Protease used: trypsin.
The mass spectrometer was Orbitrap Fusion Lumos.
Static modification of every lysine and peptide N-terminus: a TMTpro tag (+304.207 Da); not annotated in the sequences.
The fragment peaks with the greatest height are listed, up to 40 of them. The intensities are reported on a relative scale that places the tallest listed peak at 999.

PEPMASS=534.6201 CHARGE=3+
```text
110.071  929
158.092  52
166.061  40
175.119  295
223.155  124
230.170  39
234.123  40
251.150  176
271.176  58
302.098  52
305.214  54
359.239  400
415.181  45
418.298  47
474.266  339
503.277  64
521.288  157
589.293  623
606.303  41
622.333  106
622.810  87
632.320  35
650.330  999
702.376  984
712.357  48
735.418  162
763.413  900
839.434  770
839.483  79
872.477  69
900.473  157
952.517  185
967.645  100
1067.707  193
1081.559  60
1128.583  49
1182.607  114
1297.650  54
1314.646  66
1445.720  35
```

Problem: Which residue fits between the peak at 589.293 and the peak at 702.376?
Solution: The observed gap, 113.083, agrees with the residue mass of leucine or isoleucine (L/I), 113.084.

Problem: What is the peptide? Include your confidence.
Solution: DTQ[Deamidated]LHLDDALR [0.99]

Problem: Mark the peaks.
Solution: Imm-H 110.071 | y1-NH3 158.092 | y1 175.119 | int LH-CO 223.155 | int LH 251.150 | y2-NH3 271.176 | int DDA 302.098 | intact tag 305.214 | y3 359.239 | int LDDA 415.181 | y4 474.266 | b2-H2O 503.277 | b2 521.288 | y5 589.293 | a3 622.333 | b3-H2O 632.320 | b3 650.330 | y6 702.376 | a4 735.418 | b4 763.413 | y7 839.434 | a5 872.477 | b5 900.473 | y8 952.517 | y9 1081.559 | b7 1128.583 | y10 1182.607 | b9 1314.646